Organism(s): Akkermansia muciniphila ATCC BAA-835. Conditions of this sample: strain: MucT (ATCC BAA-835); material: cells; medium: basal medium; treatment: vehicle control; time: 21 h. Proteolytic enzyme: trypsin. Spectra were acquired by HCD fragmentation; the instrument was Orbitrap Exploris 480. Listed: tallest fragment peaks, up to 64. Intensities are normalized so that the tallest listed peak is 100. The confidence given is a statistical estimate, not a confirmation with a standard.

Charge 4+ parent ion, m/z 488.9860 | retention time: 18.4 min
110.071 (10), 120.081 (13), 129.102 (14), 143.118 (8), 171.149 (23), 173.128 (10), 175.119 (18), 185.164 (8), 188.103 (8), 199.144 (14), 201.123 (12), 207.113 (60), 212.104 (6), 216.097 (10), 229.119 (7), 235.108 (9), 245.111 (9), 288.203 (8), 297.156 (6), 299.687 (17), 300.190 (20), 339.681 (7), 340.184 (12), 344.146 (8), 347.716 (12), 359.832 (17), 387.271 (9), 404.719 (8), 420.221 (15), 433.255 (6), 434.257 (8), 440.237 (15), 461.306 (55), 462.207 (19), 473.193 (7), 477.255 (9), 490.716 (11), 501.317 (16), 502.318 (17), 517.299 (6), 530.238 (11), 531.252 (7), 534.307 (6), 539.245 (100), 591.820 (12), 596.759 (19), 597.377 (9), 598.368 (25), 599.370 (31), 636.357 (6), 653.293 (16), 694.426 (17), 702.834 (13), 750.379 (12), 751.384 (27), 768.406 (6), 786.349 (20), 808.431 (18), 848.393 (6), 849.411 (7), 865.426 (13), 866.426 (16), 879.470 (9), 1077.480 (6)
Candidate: SFNTVVIDPGHGGHDSGTR [very strong, 99%]
PTMs: none
Monoisotopic mass: 1951.9137 Da
Explained intensity: 39%
Bond coverage: 9 of 18
Source protein: N-acetylmuramoyl-L-alanine amidase (Amuc_0664, B2UPW6)
Organism: Akkermansia muciniphila
Measured neutral mass: 1951.915 Da
Peak assignments: 175.119 y1 | 420.221 y4 | 786.349 y8 | 462.207 y9 2+ | 490.716 y10 2+ | 1077.480 y11 | 539.245 y11 2+ | 359.832 y11 3+ | 596.759 y12 2+ | 702.834 y14 2+ | 235.108 b2 | 530.238 y11-H2O 2+ | 531.252 b5-H2O | 207.113 a2 | 300.190 int TVV | 110.071 imm. H | 120.081 imm. F
Another precursor seems to contribute: RLYTTDNPNVLR (3+, m/z 487.93): 288.203 y2 | 387.271 y3 | 433.255 b3 | 501.317 y4 | 534.307 b4 | 598.368 y5 | 750.379 b6